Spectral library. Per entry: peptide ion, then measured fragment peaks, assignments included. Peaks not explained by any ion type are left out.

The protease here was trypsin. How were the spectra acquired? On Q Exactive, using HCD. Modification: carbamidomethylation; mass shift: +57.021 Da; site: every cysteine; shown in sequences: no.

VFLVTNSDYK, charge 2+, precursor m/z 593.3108
120.081   92.5 "Imm-F"
129.102   9.3 "y1-H2O"
130.086   4.5 "y1-NH3"
136.076   10.3 "Imm-Y"
147.113   9.1 "y1"
173.129   6.2 "int(VT-CO)"
183.113   1.9 "int(VT-H2O)"
185.165   23.9 "int(LV-CO)"
201.123   4.7 "int(VT)"
202.082   1.2 "int(NS)"
213.160   13.2 "int(LV)"
216.098   4.4 "int(TN)"
219.149   100.0 "a2"
233.165   14.3 "int(FL-CO)"
247.144   84.5 "b2"
261.158   10.6 "int(FL)"
296.198   1.2 "int(LVT-H2O)"
310.177   21.0 "y2"
314.206   1.4 "int(LVT)"
317.109   1.9 "int(NSD)"
360.228   20.8 "b3"
418.159   8.0 "int(TNSD)"
425.202   5.1 "y3"
512.237   10.9 "y4"
609.252   3.1 "y5-NH3"
626.276   13.4 "y5"
709.315   1.3 "y6-H2O"
710.296   3.3 "y6-NH3"
727.326   61.1 "y6"
808.384   4.2 "y7-H2O"
809.374   3.5 "y7-NH3"
826.395   59.8 "y7"
921.462   3.7 "y8-H2O"
922.452   3.7 "y8-NH3"
939.479   78.7 "y8"
1086.546   12.6 "y9"
Probability correct: 99%

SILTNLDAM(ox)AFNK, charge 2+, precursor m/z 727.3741
120.081   18.1 "Imm-F"
129.103   18.9 "y1-H2O"
130.087   9.2 "y1-NH3"
147.113   17.6 "y1"
173.129   100.0 "a2"
183.113   2.9 "b2-H2O"
201.124   81.9 "b2"
244.130   5.2 "y2-NH3"
261.156   17.6 "y2"
311.172   7.9 "int(LTN-H2O)"
314.207   19.6 "b3"
329.180   10.3 "int(LTN)"
397.245   5.7 "b4-H2O"
408.225   8.3 "y3"
415.255   6.2 "b4"
479.262   14.9 "y4"
511.286   5.2 "b5-H2O"
618.302   4.8 "y11-H2O^2"
626.292   13.4 "y5"
633.334   6.2 "y6-CH4SO"
697.335   18.9 "y6"
748.365   14.5 "y7-CH4SO"
812.360   41.2 "y7"
861.445   10.5 "y8-CH4SO"
925.447   22.9 "y8"
975.490   17.6 "b9"
1039.487   31.4 "y9"
1076.536   20.5 "y10-CH4SO"
1123.516   3.0 "y10-NH3"
1140.541   33.5 "y10"
1189.627   9.8 "y11-CH4SO"
1253.618   13.8 "y11"
Probability correct: 99%

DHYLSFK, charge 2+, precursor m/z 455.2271
110.072   100.0 "Imm-H"
120.081   39.7 "Imm-F"
129.103   60.2 "y1-H2O"
130.087   47.7 "y1-NH3"
136.076   18.6 "Imm-Y"
147.113   62.5 "y1"
225.099   12.3 "a2"
235.083   4.4 "b2-H2O"
253.094   37.6 "b2"
277.155   2.0 "y2-NH3"
294.182   10.4 "y2"
364.187   3.4 "y3-NH3"
381.214   18.3 "y3"
397.713   8.8 "y6^2"
398.149   5.1 "b3-H2O"
416.157   14.2 "b3"
446.223   7.3 "p-H2O^2"
494.301   8.6 "y4"
529.244   5.1 "b4"
598.260   7.0 "b5-H2O"
616.273   4.9 "b5"
657.360   21.2 "y5"
Probability correct: 98%

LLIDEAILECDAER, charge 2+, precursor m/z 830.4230
102.056   8.6 "Imm-E"
175.119   21.0 "y1"
185.129   6.0 "int(AI)"
199.181   71.1 "a2"
201.087   3.2 "int(EA)"
201.124   5.5 "int(ID-CO)"
227.176   85.6 "b2"
229.119   11.8 "int(ID)"
245.076   6.5 "int(DE)"
298.214   3.3 "int(AIL)"
304.164   4.9 "y2"
314.172   3.7 "int(EAI)"
316.115   20.1 "int(DEA)"
340.260   6.4 "b3"
342.204   7.8 "int(LID)"
358.162   17.8 "int(IDE)"
375.199   17.0 "y3"
403.163   3.8 "int(LEC)"
427.258   3.2 "int(EAIL)"
429.199   32.5 "int(IDEA)"
455.287   8.1 "b4"
471.246   11.8 "int(LIDE)"
490.224   7.2 "y4"
584.330   5.1 "b5"
627.371   5.0 "a6"
637.357   5.5 "b6-H2O"
650.256   29.0 "y5"
655.368   24.9 "b6"
768.452   6.8 "b7"
779.299   61.5 "y6"
892.384   100.0 "y7"
1005.468   58.3 "y8"
1076.508   44.2 "y9"
1205.550   26.6 "y10"
1303.552   3.0 "y11-NH3"
1320.577   61.7 "y11"
1433.663   31.0 "y12"
Probability correct: 90%

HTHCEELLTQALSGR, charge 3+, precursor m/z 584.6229
101.072   13.6 "Imm-Q"
102.055   8.2 "Imm-E"
110.072   34.4 "Imm-H"
133.042   5.4 "Imm-C(cam)"
157.132   7.8 "int(AL-CO)"
158.092   6.8 "y1-NH3"
173.127   5.4 "int(LS-CO)"
175.119   17.6 "y1"
185.127   6.8 "int(AL)"
187.144   17.0 "int(LT-CO)"
197.129   8.8 "int(LT-H2O)"
199.181   11.2 "int(LL-CO)"
201.122   5.3 "int(LS)"
212.103   9.5 "int(TQ-H2O)"
215.139   13.6 "int(LT)"
227.173   6.0 "int(LL)"
230.114   16.1 "int(TQ)"
232.141   8.4 "y2"
239.110   8.4 "b2"
283.140   5.5 "int(TQA-H2O)"
301.148   6.3 "int(TQA)"
302.144   7.6 "y3-NH3"
307.175   13.0 "y6-H2O^2"
319.172   30.0 "y3"
333.127   17.6 "b5^2"
388.644   9.4 "b6-H2O^2"
397.649   88.6 "b6^2"
414.235   5.6 "y8-H2O^2"
432.257   45.6 "y4"
445.183   8.9 "b7-H2O^2"
454.189   71.4 "b7^2"
503.295   83.2 "y5"
510.734   16.0 "b8^2"
552.255   17.3 "b9-H2O^2"
561.254   7.1 "b9^2"
614.326   17.1 "y6-NH3"
631.353   62.1 "y6"
665.242   5.6 "b5"
715.367   6.1 "y7-NH3"
732.401   100.0 "y7"
794.284   50.2 "b6"
845.486   27.5 "y8"
879.373   8.4 "a7"
907.372   50.9 "b7"
1020.457   13.6 "b8"
Probability correct: 99%

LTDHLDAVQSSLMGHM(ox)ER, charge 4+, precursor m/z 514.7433
101.071   11.0 "Imm-Q"
104.054   5.6 "Imm-M"
110.072   8.5 "Imm-H"
175.119   10.9 "y1"
187.144   100.0 "a2"
215.139   32.2 "b2"
388.661   4.4 "y6^2"
451.198   2.6 "y3"
532.235   5.2 "y9^2"
581.277   6.8 "y5-CH4SO"
587.758   4.6 "y10-NH3^2"
645.278   9.5 "y5"
695.339   5.4 "b6"
712.318   4.6 "y6-CH4SO"
738.383   3.2 "a7"
766.373   13.4 "b7"
776.319   5.6 "y6"
865.444   4.1 "b8"
Probability correct: 98%